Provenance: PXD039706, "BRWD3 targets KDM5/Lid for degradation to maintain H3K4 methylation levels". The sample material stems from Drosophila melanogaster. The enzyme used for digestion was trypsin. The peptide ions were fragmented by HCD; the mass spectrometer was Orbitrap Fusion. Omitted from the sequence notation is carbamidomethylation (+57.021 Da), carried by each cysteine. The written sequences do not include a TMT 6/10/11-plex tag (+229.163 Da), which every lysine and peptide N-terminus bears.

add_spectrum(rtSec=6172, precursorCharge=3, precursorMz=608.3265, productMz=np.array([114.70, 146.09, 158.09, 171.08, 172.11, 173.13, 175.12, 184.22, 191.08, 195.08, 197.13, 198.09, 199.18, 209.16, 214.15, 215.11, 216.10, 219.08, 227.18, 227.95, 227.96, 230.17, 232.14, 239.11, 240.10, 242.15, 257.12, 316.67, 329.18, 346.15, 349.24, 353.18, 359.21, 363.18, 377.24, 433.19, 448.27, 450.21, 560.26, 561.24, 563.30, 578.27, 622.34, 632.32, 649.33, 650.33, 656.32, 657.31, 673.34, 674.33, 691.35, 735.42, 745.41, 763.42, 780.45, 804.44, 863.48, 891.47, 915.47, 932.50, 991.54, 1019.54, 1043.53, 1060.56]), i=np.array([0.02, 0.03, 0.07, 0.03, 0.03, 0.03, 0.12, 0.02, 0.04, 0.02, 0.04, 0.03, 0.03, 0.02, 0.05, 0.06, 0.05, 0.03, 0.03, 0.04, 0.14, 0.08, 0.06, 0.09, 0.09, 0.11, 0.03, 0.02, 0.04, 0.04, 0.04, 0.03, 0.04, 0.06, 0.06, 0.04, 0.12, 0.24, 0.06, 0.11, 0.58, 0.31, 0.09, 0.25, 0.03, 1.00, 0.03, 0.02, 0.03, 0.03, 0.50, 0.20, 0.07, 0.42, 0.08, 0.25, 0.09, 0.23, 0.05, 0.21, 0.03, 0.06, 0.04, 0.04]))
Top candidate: FADSLQQLLQSMGR, 99%
PTMs: only the fixed ones
Share of listed intensity explained: 87%
Protein's organism: Drosophila melanogaster
Measured neutral mass: 1821.958 Da
Fragment assignments: 650.33 -> b4, 563.30 -> b3, 691.35 -> y6, 763.42 -> b5, 578.27 -> y5, 804.44 -> y7, 632.32 -> b4-H2O, 450.21 -> y4, 891.47 -> b6, 932.50 -> y8, 735.42 -> a5, 175.12 -> y1, 448.27 -> b2, 242.15 -> int. LQ, 561.24 -> y5-NH3, 863.48 -> a6, 622.34 -> a4, 230.17 -> tag ion, 745.41 -> b5-H2O, 158.09 -> y1-NH3, 560.26 -> y5-H2O, 377.24 -> b1, 215.11 -> y2-NH3, 232.14 -> y2, 1019.54 -> b7, 363.18 -> y3, 214.15 -> int. LQ-CO, 915.47 -> y8-NH3, 216.10 -> int. QS, 1043.53 -> y9-NH3, 346.15 -> y3-NH3, 329.18 -> int. SLQ, 349.24 -> a1, 1060.56 -> y9, 433.19 -> y4-NH3, 191.08 -> int. SM-CO, 219.08 -> int. SM, 257.12 -> int. QQ, 673.34 -> y6-H2O, 674.33 -> y6-NH3, 227.18 -> int. LL, 199.18 -> int. LL-CO, 991.54 -> a7, 198.09 -> int. QS-H2O